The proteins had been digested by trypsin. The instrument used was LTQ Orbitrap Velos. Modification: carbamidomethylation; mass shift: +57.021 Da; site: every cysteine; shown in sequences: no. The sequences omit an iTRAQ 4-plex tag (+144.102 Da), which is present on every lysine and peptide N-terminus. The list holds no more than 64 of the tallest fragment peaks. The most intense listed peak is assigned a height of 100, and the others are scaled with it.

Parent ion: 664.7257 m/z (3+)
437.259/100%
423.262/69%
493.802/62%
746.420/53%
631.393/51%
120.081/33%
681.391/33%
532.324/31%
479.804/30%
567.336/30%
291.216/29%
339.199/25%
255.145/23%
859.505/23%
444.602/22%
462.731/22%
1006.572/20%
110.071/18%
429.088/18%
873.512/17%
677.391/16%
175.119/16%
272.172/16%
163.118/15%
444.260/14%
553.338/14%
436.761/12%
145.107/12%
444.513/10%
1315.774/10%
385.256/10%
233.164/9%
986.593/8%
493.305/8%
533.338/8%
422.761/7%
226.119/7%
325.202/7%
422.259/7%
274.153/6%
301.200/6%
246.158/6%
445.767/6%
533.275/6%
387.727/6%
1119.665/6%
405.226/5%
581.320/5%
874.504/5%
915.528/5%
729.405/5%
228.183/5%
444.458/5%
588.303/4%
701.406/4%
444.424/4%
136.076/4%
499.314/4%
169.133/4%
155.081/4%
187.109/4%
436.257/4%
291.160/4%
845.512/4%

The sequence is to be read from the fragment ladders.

The precursor at m/z 664.7257, charge 3+, has a neutral mass of 1991.155 Da.

y series | from C-terminus | start H2O + H+ (19.018):
y1 175.119: +156.101 = R
y2 272.172: +97.053 = P
y3 385.256: +113.084 = L/I
y4 532.324: +147.068 = F
y5 631.393: +99.069 = V
y6 746.420: +115.027 = D
y7 859.505: +113.085 = L/I
y8 1006.572: +147.067 = F
y9 1119.665: +113.093 = L/I
y11 1315.774: +196.109 = a gap, perhaps P + V
What remains between the final y ion and the whole peptide (MH+)? 676.39 = a stretch that the mass alone does not identify

b series read N-terminus first; origin at a proton (1.007):
b1 274.153: +273.146 = E with the terminal +144.10
b3 677.391: +403.238 = a gap, perhaps K(+144.10) + M
b5 873.512: +196.121 = a gap, perhaps P + V
b6 986.593: +113.081 = L/I

So far the sequence reads E[403.238 Da][196.121 Da]LFLDVFLPR, with masses in place of the unread parts. Each L may be isoleucine.

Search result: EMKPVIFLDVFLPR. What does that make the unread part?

403.238 Da is MK[iTRAQ4plex], whose residues add up to 403.238.
196.121 Da is PV, whose residues add up to 196.121.
Total: 1991.152 Da calculated, 1991.155 Da from the precursor.

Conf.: 0.99
Annotated peaks: 120.081 (imm(F)), 145.107 (tag ion), 175.119 (y1), 246.158 (a1), 255.145 (y2-NH3), 272.172 (y2), 274.153 (b1), 339.199 (b3 2+), 385.256 (y3), 387.727 (b4 2+), 437.259 (b5 2+), 493.802 (b6 2+), 532.324 (y4), 567.336 (b7 2+), 631.393 (y5), 677.391 (b3), 681.391 (b9 2+), 746.420 (y6), 845.512 (a5), 859.505 (y7), 873.512 (b5), 874.504 (b5 M+1), 986.593 (b6), 1006.572 (y8), 1119.665 (y9), 1315.774 (y11)